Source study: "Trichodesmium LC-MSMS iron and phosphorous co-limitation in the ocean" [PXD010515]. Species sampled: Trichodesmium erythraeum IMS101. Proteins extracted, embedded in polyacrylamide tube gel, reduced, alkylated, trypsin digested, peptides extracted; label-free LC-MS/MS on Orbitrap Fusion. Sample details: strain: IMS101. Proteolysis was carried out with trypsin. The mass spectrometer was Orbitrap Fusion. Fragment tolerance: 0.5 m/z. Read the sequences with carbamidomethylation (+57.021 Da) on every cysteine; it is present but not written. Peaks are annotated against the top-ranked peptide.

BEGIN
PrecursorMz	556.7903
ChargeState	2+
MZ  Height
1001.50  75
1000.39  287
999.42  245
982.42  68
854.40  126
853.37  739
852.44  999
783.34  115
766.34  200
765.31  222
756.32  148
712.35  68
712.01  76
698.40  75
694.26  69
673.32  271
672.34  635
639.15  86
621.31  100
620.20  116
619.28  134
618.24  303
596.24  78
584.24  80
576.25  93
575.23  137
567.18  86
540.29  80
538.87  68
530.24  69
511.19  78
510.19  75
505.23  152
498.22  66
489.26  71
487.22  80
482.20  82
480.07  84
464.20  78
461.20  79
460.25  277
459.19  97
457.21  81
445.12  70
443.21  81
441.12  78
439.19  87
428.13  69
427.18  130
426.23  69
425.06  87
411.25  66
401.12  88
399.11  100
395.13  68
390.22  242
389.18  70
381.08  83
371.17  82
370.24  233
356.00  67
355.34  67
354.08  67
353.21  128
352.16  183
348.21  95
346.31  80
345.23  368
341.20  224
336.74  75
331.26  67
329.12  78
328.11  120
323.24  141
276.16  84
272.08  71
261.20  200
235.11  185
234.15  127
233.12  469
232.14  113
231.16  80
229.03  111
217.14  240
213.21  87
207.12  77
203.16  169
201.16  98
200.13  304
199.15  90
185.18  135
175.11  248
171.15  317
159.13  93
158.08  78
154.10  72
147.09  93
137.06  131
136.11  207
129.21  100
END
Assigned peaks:
852.44 → y7
233.12 → a2
618.24 → y5
175.11 → y1
999.42 → y8
390.22 → y3
765.31 → y6
261.20 → b2
505.23 → y4
619.28 → y5 isotope
348.21 → b3
276.16 → y2
487.22 → y4-H2O
158.08 → y1-NH3
982.42 → y8-NH3
Proposed peptides:
1) IFSFLDNTR (very high, 99%)
PTMs: none
Chemical formula: C51H77N13O15
Calculated monoisotopic mass: 1111.5662 Da
Mass error: -0.1 ppm
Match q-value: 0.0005
Residues the ladder does not order: none